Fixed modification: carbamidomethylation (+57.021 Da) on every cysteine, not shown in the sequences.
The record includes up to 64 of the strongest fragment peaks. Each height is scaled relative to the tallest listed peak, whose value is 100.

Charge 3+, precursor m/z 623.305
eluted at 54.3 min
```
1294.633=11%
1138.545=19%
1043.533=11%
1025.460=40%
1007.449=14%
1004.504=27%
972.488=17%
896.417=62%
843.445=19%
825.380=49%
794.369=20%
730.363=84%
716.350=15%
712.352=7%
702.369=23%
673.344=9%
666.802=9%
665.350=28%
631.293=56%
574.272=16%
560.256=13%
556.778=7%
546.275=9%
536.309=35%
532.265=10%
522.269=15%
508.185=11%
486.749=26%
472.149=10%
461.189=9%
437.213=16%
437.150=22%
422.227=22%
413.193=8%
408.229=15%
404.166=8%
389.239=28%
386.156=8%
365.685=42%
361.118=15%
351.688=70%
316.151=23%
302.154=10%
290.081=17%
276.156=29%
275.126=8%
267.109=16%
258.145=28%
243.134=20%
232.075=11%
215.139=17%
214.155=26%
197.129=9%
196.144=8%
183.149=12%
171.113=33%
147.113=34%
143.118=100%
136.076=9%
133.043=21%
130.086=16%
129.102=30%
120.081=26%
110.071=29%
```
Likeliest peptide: AVEHHGVLEACEFLEK
Confidence: 0.99
Other possibilities: -
Monoisotopic mass: 1866.8934 Da
Matched intensity: 83%
Cleavage: one end was not made by the enzyme
Assignments:
110.071 H immonium
120.081 F immonium
129.102 y1-18
130.086 y1-17
133.043 C(cam) immonium
143.118 a2
147.113 y1
171.113 b2
215.139 internal LE-28
232.075 internal AC
243.134 internal LE
258.145 y2-18
267.109 internal EH
275.126 internal HH
276.156 y2
290.081 internal CE
316.151 b6^2
361.118 internal EAC
365.685 b7^2
386.156 internal EHH-18
389.239 y3
404.166 internal EHH
413.193 y6^2
422.227 b8^2
437.150 internal CEF
437.213 b4
461.189 internal EHHG
486.749 b9^2
508.185 internal ACEF
522.269 b10^2
536.309 y4
546.275 a5
574.272 b5
631.293 b6
665.350 y5
666.802 b12^2
702.369 a7
712.352 b7-18
716.350 y12^2
730.363 b7
825.380 y6
843.445 b8
896.417 y7
972.488 b9
1007.449 y8-18
1025.460 y8
1043.533 b10
1138.545 y9
1294.633 y11

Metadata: The peptides come from proteins digested with trypsin. Which instrument and fragmentation? Orbitrap Exploris 480 and HCD.